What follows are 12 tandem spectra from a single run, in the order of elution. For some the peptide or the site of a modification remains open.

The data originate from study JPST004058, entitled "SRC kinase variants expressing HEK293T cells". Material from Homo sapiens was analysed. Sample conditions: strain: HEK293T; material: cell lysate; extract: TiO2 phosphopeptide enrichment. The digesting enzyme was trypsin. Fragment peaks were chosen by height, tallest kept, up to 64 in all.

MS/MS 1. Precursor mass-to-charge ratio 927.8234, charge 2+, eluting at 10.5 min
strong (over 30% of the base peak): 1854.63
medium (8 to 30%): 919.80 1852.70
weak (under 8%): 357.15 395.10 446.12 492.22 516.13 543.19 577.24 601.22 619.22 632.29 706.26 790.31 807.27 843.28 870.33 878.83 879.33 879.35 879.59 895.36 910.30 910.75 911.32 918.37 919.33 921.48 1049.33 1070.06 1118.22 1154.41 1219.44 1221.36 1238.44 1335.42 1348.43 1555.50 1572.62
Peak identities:
619.22 → y5
706.26 → y6 +S
1221.36 → y11
1335.42 → y13 +GG
1555.50 → y15 +GY
357.15 → b4
577.24 → b6 +YG
895.36 → b10
601.22 → y5-18
790.31 → b9-18
878.83 → prec-98^2
1854.63 → prec
Sequences that fit:
- NQGGYGGSSSS[Phospho]SSY[Phospho]GSGR: 25%
- NQGGYGGSSSSS[Phospho]SY[Phospho]GSGR: 20%
- NQGGYGGSS[Phospho]SSSSY[Phospho]GSGR: 5%
- NQGGYGGSSSS[Phospho]SSYGS[Phospho]GR: 5%
- something else: 45%
Measured neutral mass: 1853.632 Da

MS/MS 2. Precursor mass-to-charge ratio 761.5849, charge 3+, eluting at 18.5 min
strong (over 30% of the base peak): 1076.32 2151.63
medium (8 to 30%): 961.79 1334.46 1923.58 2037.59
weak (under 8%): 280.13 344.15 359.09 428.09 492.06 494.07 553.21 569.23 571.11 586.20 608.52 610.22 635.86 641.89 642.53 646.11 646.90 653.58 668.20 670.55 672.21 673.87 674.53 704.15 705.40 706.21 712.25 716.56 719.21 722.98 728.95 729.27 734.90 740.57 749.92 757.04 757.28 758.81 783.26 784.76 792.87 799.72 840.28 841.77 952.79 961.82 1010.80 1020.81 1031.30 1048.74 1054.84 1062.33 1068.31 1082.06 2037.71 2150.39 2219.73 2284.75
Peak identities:
610.22 → b10^2
1334.46 → b11 +D
840.28 → b14^2 +DDD
961.79 → b15^2 +Y[Phospho]
2037.59 → b16 +D
2151.63 → b17 +N
1076.32 → b17^2
344.15 → y3-17
952.79 → b15-18^2
1010.80 → b16-17^2
Sequences that fit:
- KREDDDDDDDDDDDY[Phospho]DNL: 90%
PTMs: phosphorylation on Y15
Monoisotopic mass: 2281.7292 Da
Bonds covered: 6 of 17
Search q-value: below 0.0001
Measured neutral mass: 2281.733 Da
Stretches of unproven order: K1-D10

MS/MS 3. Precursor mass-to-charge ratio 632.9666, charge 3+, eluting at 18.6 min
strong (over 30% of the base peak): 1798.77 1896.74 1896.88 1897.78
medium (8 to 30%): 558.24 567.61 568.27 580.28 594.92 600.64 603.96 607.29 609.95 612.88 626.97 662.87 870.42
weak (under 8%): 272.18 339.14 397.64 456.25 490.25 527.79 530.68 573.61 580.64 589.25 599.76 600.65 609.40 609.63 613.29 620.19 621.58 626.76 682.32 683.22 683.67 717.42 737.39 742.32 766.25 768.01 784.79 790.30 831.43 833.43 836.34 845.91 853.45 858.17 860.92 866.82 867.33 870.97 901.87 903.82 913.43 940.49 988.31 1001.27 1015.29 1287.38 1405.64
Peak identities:
853.45 → y7
940.49 → y8 +S
662.87 → y12^2
580.28 → y15^3 +GNY[Phospho]
913.43 → y16^2 +S
860.92 → y15-18^2
626.97 → prec-18^3
1896.88 → prec
Sequences that fit:
- ASGNY[Phospho]ATVISHNPETKK: 75%
- AS[Phospho]GNYATVISHNPETKK: 5%
- ASGNYAT[Phospho]VISHNPETKK: 5%
- something else: 15%
Measured neutral mass: 1895.878 Da

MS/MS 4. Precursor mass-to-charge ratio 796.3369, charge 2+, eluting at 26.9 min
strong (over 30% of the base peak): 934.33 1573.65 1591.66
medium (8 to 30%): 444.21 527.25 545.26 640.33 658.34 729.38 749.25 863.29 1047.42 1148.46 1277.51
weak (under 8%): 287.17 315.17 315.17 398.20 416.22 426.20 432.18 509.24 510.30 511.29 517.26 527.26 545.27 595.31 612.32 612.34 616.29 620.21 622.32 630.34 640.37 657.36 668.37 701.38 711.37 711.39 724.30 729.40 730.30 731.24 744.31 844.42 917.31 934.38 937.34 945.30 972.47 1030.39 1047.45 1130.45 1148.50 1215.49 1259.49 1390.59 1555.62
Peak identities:
620.21 → y4
749.25 → y5 +E
863.29 → y6 +N
934.33 → y7 +A
1047.42 → y8 +I
1148.46 → y9 +T
1277.51 → y10 +E
1390.59 → y11 +I
724.30 → y12^2 +G
315.17 → b4
444.21 → b5 +E
545.26 → b6 +T
658.34 → b7 +I
729.38 → b8 +A
972.47 → b10 +NE
1215.49 → b11 +Y[Phospho]
731.24 → y5-18
917.31 → y7-17
1030.39 → y8-17
1130.45 → y9-18
1259.49 → y10-18
744.31 → y13-17^2
426.20 → b5-18
527.25 → b6-18
640.33 → b7-18
711.37 → b8-18
287.17 → a4
416.22 → a5
517.26 → a6
630.34 → a7
701.38 → a8
1591.66 → prec
Sequences that fit:
- SGGIETIANEY[Phospho]SDR: 99%
PTMs: phosphorylation on Y11
Monoisotopic mass: 1590.6563 Da
Bonds covered: 10 of 13
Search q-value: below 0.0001
Measured neutral mass: 1590.659 Da
Stretches of unproven order: S1-G2, S12-R14

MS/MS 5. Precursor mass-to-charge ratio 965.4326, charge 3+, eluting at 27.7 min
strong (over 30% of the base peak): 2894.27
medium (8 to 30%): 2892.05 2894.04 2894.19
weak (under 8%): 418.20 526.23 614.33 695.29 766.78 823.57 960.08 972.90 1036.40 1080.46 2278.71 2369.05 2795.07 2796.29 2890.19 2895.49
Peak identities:
2369.05 → y21
526.23 → b5
2894.27 → prec
Sequences that fit:
- SEHTAPPPEEPTDKS[Phospho]PEAEDPLGVER: 55%
- THTGEKPYEC[Carbamidomethyl]KQC[Carbamidomethyl]GKAFSC[Carbamidomethyl]SSYIR: 5%
- something else: 40%
Measured neutral mass: 2893.276 Da

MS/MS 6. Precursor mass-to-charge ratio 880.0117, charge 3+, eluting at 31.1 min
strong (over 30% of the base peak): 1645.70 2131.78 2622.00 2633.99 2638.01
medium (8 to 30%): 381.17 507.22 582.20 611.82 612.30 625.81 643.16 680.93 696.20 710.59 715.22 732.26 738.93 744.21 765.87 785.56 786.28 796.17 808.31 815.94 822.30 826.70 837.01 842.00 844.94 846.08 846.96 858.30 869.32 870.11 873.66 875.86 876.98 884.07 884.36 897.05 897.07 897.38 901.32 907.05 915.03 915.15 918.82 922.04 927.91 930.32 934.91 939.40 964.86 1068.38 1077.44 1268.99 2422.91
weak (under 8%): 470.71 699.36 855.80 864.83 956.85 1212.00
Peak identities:
939.40 → y9
2131.78 → y19
2422.91 → y21 +YQ
842.00 → y22^3 +T
507.22 → b4
808.31 → b7-17
918.82 → b16-17^2
2638.01 → prec
Sequences that fit:
- NTYQGFNGMDRDY[Phospho]GPGSYGGMDR: 50%
- something else: 50%
Measured neutral mass: 2637.013 Da

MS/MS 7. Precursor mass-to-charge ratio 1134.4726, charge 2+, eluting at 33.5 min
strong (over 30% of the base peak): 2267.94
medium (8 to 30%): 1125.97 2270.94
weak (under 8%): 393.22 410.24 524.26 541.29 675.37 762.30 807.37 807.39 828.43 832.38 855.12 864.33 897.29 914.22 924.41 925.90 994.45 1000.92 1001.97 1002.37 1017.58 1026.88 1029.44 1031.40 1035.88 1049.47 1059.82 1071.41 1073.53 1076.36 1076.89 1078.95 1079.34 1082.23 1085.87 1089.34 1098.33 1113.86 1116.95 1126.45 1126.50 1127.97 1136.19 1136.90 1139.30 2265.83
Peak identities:
864.33 → y15^2
410.24 → b4
541.29 → b5 +M
1073.53 → b10
524.26 → b5-17
1125.97 → prec-17^2
2267.94 → prec
Sequences that fit:
- QPAIMPGQSYGLEDGS[Phospho]C[Carbamidomethyl]SYK: 20%
- QPAIMPGQS[Phospho]YGLEDGSC[Carbamidomethyl]SYK: 20%
- QPAIMPGQSYGLEDGSC[Carbamidomethyl]S[Phospho]YK: 10%
- something else: 50%
Measured neutral mass: 2266.931 Da

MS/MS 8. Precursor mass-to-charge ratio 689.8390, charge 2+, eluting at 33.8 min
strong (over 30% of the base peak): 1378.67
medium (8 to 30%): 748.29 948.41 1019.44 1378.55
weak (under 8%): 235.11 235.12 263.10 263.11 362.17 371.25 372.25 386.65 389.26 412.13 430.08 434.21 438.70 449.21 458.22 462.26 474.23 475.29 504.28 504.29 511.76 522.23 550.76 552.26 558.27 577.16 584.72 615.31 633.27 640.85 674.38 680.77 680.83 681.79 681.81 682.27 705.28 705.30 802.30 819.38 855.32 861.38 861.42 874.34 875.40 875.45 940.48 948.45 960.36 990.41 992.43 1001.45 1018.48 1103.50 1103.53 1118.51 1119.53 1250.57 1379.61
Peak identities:
462.26 → y4
705.28 → y5 +Y[Phospho]
875.40 → y7 +GI
990.41 → y8 +D
1103.50 → y9 +L
1250.57 → y10 +F
389.26 → b3 +KFL
504.28 → b4 +D
674.38 → b6 +GI
1103.53 → b9 +Y[Phospho]VS
552.26 → b9^2
640.85 → prec-98^2
680.83 → prec-18^2
1378.67 → prec
Sequences that fit:
- KFLDGIY[Phospho]VSEK: 90%
PTMs: phosphorylation on Y7
Monoisotopic mass: 1377.6581 Da
Bonds covered: 7 of 10
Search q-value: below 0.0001
Measured neutral mass: 1377.663 Da
Stretches of unproven order: G5-I6, V8-S9, E10-K11

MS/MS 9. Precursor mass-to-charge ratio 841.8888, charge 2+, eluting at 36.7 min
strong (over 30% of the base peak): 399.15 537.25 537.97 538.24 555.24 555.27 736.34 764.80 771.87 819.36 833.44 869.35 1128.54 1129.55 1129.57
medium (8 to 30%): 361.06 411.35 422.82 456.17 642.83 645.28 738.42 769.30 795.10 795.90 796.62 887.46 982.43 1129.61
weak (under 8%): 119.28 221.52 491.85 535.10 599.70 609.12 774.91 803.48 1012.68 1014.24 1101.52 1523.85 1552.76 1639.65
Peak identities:
1128.54 → y9
642.83 → y11^2 +GV
399.15 → b4
456.17 → b5 +G
555.24 → b6 +V
819.36 → b9-18
Sequences that fit:
- [Gln->pyro-Glu]-QTGEGVGPQEY[Phospho]TLLK: 60%
- something else: 40%
Measured neutral mass: 1681.763 Da

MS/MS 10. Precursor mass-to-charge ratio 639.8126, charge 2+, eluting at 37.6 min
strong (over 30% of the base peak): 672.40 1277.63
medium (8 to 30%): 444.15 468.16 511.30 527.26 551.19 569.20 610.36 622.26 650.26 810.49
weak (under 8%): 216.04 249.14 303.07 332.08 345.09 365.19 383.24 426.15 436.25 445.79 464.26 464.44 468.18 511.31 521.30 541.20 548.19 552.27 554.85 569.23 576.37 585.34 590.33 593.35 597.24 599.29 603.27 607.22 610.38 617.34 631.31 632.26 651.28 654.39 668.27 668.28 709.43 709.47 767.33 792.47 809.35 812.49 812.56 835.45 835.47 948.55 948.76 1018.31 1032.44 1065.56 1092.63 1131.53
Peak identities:
672.40 → y6
835.47 → y7 +Y
948.55 → y8 +L
444.15 → b3 +SY[Phospho]L
607.22 → b4 +Y
654.39 → y6-18
426.15 → b3-18
303.07 → a2
216.04 → immonium Y(ph)
Sequences that fit:
- SY[Phospho]LYPSTLVR: 85%
- S[Phospho]YLYPSTLVR: 5%
PTMs: phosphorylation on Y2
Monoisotopic mass: 1277.6057 Da
Bonds covered: 3 of 9
Measured neutral mass: 1277.611 Da
Stretches of unproven order: S1-Y2, P5-R10

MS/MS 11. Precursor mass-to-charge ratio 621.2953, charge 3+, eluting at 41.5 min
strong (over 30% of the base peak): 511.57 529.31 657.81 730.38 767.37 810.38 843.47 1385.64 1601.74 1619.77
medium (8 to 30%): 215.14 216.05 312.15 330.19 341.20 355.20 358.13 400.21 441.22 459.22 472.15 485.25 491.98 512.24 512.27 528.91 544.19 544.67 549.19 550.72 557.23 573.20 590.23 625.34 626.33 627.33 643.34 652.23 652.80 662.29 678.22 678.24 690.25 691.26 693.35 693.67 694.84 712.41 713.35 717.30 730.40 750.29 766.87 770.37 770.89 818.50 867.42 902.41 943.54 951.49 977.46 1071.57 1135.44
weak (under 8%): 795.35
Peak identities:
529.31 → y4
643.34 → y5 +N
730.38 → y6 +S
843.47 → y7 +L
1071.57 → y9 +EV
657.81 → y10^2 +Y[Phospho]
1385.64 → y11 +A
766.87 → y12^2 +F
1619.77 → y13 +S
810.38 → y13^2
625.34 → y5-18
626.33 → y5-17
713.35 → y6-17
1601.74 → y13-18
312.15 → b3-18
459.22 → b4-18
215.14 → a2
355.20 → int. PEK
472.15 → int. Y[Phospho]EV
Sequences that fit:
- EISFAY[Phospho]EVLSNPEKR: 99%
PTMs: phosphorylation on Y6
Monoisotopic mass: 1860.8659 Da
Bonds covered: 9 of 14
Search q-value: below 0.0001
Measured neutral mass: 1860.864 Da
Stretches of unproven order: E1-I2, E7-V8, P12-R15

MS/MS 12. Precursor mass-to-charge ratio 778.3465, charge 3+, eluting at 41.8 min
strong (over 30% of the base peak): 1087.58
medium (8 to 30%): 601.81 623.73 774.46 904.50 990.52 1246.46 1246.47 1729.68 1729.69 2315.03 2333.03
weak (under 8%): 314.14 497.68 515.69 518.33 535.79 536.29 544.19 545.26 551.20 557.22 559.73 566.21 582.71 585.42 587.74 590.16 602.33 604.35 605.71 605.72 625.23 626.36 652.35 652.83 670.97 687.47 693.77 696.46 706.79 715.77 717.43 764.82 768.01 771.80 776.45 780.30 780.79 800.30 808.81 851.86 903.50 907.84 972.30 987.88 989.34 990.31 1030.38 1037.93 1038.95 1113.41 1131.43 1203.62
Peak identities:
604.35 → y5
717.43 → y6 +L
774.46 → y7 +G
903.50 → y8 +E
990.52 → y9 +S
1087.58 → y10 +P
601.81 → y11^2 +D
800.30 → b6
1030.38 → b8 +TE
515.69 → b8^2
1131.43 → b9 +T
566.21 → b9^2
1246.46 → b10 +D
623.73 → b10^2
715.77 → b12^2 +PS
780.30 → b13^2 +E
808.81 → b14^2 +G
1729.68 → b15 +L
987.88 → b17^2 +MN
535.79 → y10-17^2
1113.41 → b9-18
557.22 → b9-18^2
2333.03 → prec
314.14 → int. TDP
Sequences that fit:
- EKPSY[Phospho]DTETDPSEGLMNVLK: 99%
PTMs: phosphorylation on Y5
Monoisotopic mass: 2332.0182 Da
Bonds covered: 10 of 19
Measured neutral mass: 2332.018 Da
Stretches of unproven order: E1-D6, T7-E8, M16-N17, V18-K20